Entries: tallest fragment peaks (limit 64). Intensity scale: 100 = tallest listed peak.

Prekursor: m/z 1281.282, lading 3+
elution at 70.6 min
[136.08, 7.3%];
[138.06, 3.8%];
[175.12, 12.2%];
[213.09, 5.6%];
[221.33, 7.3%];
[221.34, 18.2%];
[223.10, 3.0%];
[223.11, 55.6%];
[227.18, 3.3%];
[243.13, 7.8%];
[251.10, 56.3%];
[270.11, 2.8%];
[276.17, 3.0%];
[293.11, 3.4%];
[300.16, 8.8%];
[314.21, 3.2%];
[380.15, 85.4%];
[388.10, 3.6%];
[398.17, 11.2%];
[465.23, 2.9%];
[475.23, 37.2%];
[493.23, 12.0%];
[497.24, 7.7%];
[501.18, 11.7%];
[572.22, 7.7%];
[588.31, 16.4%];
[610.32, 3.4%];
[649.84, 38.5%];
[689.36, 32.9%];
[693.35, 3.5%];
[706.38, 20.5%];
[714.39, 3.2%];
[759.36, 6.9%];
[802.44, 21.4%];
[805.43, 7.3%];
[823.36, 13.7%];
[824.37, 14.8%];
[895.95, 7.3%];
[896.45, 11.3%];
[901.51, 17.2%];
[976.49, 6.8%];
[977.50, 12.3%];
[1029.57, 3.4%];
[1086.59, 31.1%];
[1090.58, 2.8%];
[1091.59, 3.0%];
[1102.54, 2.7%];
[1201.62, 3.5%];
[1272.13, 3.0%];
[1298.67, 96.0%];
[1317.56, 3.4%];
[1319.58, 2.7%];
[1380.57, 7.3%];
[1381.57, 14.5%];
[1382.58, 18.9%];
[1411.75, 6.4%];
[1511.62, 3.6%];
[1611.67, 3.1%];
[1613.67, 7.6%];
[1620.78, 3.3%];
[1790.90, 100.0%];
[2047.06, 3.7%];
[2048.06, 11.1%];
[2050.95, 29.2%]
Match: VALDSEQEMAMAASSSSVEKSYELPDGQVITIGNER - 90%
Theoretical neutral mass: 3840.8034 Da; Matched intensity: 74%; Backbone bonds with an ion: 12 of 35; Protein: Putative beta-actin-like protein 3 (POTEKP, Q9BYX7); Position in protein: 219-254; Taxon: Homo sapiens; Precursor neutral mass: 3840.824 Da; Order taken from the database: V1-K20, S21-E23, G33-E35
Identified fragments:
| m/z | ion |
|---|---|
| 1790.90 | y16+ |
| 1298.67 | y12+ |
| 380.15 | int. SYE |
| 251.10 | int. SY |
| 223.11 | int. SY-CO |
| 649.84 | y12++ |
| 475.23 | y4+ |
| 689.36 | y6+ |
| 1086.59 | y10+ |
| 802.44 | y7+ |
| 706.38 | y13++ |
| 901.51 | y8+ |
| 588.31 | y5+ |
| 175.12 | y1+ |
| 493.23 | int. SYEL |
| 896.45 | y16++ iso1 |
| 398.17 | int. PDGQ |
| 300.16 | int. ALD |
| 243.13 | int. EL |
| 497.24 | int. PDGQV |
| 136.08 | imm(Y) |
| 895.95 | y16++ |
| 1411.75 | y13+ |
| 213.09 | int. PD |
| 1201.62 | y11+ |
| 610.32 | int. PDGQVI |
| 1029.57 | y9+ |
| 293.11 | int. YE |
| 314.21 | int. VIT |
| 270.11 | int. PDG |

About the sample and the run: The analysed material came from Homo sapiens. The sample: material: kidney tissue; method: LC-MS/MS, Q Exactive HF. Which fragmentation method? HCD.